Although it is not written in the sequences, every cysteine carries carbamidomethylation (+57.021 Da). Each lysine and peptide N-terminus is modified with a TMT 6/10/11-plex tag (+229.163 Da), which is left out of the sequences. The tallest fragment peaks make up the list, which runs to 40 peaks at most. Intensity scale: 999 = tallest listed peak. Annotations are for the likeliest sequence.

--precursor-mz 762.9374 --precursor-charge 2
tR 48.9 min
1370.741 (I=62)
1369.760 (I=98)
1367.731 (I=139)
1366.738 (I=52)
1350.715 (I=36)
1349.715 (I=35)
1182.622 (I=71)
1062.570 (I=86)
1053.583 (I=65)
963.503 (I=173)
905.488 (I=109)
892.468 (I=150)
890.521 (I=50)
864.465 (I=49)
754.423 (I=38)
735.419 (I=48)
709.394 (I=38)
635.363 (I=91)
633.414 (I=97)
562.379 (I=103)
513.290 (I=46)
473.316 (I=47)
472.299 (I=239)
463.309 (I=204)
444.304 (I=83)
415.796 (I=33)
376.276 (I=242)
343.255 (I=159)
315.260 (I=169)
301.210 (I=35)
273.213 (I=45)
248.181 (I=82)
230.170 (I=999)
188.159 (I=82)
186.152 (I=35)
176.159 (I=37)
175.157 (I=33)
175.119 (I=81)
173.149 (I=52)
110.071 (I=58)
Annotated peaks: whole tag 230.17 | a1 315.26 | b1 343.26 | y1 376.28 | a2 444.30 | y2 463.31 | b2 472.30 | y3 562.38 | y4 633.41 | b3 635.36 | precursor-NH3++ 754.42 | a5 864.47 | y6 890.52 | b5 892.47 | b6 963.50 | y7 1053.58 | b7 1062.57 | y8 1182.62
Call: LEYQEAVSK [near certain, 99%]
Formula: C63[13C]8H115N13[15N]2O21 | Mass error: +0.1 ppm | Backbone bonds with an ion: 7 of 8 | Neutral mass: 1523.860 Da | Order not shown by the fragments: Q4-E5

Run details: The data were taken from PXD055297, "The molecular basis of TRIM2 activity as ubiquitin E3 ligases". Species listed for the study: Homo sapiens and Mus musculus. Sample conditions: method: TMT isobaric labelling, high pH reversed-phase fractionation, nanoLC-MS/MS DDA; fraction: fraction 11. The enzyme used for digestion was trypsin. Fragmented by HCD.